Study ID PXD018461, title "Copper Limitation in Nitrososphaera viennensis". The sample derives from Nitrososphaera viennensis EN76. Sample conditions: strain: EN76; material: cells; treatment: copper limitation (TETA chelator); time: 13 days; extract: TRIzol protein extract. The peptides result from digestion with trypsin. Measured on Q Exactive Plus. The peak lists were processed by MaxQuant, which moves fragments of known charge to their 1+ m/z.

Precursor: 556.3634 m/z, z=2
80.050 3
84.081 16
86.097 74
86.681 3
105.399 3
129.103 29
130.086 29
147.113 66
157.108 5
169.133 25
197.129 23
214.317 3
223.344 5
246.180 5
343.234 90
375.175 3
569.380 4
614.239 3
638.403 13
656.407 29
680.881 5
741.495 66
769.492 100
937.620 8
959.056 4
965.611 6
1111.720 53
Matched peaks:
m/z 147.113: y1 +K
m/z 246.180: y2 +V
m/z 343.234: y3 +P
m/z 569.380: b5
m/z 656.407: b6 +S
m/z 769.492: b7 +I
m/z 965.611: b9 +PV
m/z 129.103: y1-H2O
m/z 130.086: y1-NH3
m/z 638.403: b6-H2O
m/z 741.495: a7
m/z 937.620: a9
m/z 1111.720: prec
m/z 169.133: int. PV-CO
m/z 197.129: int. PV
m/z 84.081: imm K-NH3
m/z 86.097: imm L/I
Ranked matches:
1. RVLTVSIPVK, probability 99%
Chemical formula: C51H94N14O13 | Precursor error: -0.2 ppm | Matched intensity: 94% | Bond coverage: 5 of 9 | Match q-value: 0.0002 | Taxon: Nitrososphaera viennensis | Observed mass: 1110.712 Da